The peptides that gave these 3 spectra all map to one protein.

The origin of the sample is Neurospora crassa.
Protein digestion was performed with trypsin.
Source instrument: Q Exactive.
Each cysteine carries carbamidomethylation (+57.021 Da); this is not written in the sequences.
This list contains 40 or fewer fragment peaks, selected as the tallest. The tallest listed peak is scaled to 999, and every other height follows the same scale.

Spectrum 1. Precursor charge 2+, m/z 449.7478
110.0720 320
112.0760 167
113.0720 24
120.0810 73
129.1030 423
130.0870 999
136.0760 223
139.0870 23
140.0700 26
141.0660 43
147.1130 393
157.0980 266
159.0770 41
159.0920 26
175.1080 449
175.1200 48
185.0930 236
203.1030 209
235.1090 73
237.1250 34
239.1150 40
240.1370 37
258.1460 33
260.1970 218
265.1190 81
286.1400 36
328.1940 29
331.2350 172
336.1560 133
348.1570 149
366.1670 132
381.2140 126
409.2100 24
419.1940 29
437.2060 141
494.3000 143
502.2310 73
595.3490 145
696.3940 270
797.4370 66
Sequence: TTTTYALK
Est. probability: 0.99
Annotated peaks: y1-H2O at 129.1030; y1-NH3 at 130.0870; Imm-Y at 136.0760; y1 at 147.1130; a2 at 175.1080; b2-H2O at 185.0930; b2 at 203.1030; YA internal at 235.1090; TY-CO internal at 237.1250; y2 at 260.1970; TY internal at 265.1190; b3-H2O at 286.1400; y3 at 331.2350; TYA internal at 336.1560; TTY-H2O internal at 348.1570; TTY internal at 366.1670; TTYA internal at 437.2060; y4 at 494.3000; y5 at 595.3490; y6 at 696.3940; y7 at 797.4370

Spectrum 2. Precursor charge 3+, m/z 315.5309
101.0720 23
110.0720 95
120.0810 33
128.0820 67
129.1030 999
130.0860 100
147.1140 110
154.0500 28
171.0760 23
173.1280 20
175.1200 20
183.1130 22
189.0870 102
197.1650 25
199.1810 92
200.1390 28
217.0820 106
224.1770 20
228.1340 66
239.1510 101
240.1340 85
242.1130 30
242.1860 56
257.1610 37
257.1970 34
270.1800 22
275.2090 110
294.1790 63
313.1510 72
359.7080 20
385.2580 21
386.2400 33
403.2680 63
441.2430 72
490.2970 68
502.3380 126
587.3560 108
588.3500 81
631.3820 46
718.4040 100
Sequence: LLSEVQKK
Est. probability: 0.99
Annotated peaks: Imm-Q at 101.0720; y1-H2O at 129.1030; y1-NH3 at 130.0860; y1 at 147.1140; a2 at 199.1810; y2-H2O at 257.1970; y2 at 275.2090; y6++ at 359.7080; y3-H2O at 385.2580; y3-NH3 at 386.2400; y3 at 403.2680; y4 at 502.3380; y5 at 631.3820; y6 at 718.4040

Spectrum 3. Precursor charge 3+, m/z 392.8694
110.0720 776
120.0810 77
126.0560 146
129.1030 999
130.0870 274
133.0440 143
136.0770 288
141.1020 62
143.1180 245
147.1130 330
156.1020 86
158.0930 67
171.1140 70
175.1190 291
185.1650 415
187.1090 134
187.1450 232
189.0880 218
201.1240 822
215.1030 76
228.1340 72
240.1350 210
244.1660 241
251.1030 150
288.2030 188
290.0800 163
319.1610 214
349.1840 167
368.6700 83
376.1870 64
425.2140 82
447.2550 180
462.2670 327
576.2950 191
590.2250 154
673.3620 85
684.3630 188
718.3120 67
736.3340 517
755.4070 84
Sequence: IVDICEKGDK
Est. probability: 0.99
Annotated peaks: y1-H2O at 129.1030; y1-NH3 at 130.0870; Imm-C(cam) at 133.0440; y1 at 147.1130; a2 at 185.1650; y3 at 319.1610; y6++ at 368.6700; y7++ at 425.2140; y4 at 447.2550; y5 at 576.2950; y6-H2O at 718.3120; y6 at 736.3340

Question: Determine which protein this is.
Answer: Curved DNA-binding protein (NCU00422, U9W548).

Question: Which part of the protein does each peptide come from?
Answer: IVDICEKGDK (47-56), TTTTYALK (272-279), LLSEVQKK (286-293).

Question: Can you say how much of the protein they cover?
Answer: 6% (26 of 410 residues).